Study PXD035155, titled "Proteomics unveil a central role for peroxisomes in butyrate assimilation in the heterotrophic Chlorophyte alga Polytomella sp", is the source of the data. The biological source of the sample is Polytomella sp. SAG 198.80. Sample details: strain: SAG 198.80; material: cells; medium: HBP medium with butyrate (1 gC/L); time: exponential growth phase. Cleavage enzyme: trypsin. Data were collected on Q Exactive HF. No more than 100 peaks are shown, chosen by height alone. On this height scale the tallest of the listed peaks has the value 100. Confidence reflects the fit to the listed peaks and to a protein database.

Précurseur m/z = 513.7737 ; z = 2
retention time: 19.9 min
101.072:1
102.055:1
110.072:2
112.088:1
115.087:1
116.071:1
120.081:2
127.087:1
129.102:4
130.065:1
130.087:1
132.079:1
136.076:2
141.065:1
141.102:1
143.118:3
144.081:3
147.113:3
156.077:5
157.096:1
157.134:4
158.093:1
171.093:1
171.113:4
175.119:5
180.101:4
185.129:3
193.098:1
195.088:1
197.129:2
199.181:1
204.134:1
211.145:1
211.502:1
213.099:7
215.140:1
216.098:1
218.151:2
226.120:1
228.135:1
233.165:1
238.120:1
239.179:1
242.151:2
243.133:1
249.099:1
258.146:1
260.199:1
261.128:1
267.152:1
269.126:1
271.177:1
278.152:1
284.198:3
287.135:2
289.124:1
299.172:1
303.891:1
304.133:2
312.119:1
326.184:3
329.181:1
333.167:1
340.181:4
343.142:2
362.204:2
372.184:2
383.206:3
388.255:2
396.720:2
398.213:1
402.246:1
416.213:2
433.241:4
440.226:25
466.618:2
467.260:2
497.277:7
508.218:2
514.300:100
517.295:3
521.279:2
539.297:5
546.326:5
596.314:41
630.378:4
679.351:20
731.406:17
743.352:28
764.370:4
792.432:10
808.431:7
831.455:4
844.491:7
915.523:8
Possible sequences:
* VAIM(ox)GVGGLGH 0.99
Modified residues: oxidation on M4
Mass error: +0.0 ppm
Matched intensity: 41%
Stretches of unproven order: V1-A2
Marked peaks:
110.072,immonium H
129.102,internal GV-CO
143.118,a2
156.077,y1
157.096,internal GV
157.134,internal AI-CO
171.113,b2
185.129,internal AI
195.088,y2-H2O
213.099,y2
228.135,internal GGL
261.128,internal IM(ox)
284.198,b3
304.133,internal M(ox)GV
326.184,y3
340.181,y8-CH4SO++
372.184,y8++
383.206,y4
440.226,y5
539.297,y6
596.314,y7
679.351,y8-CH4SO
743.352,y8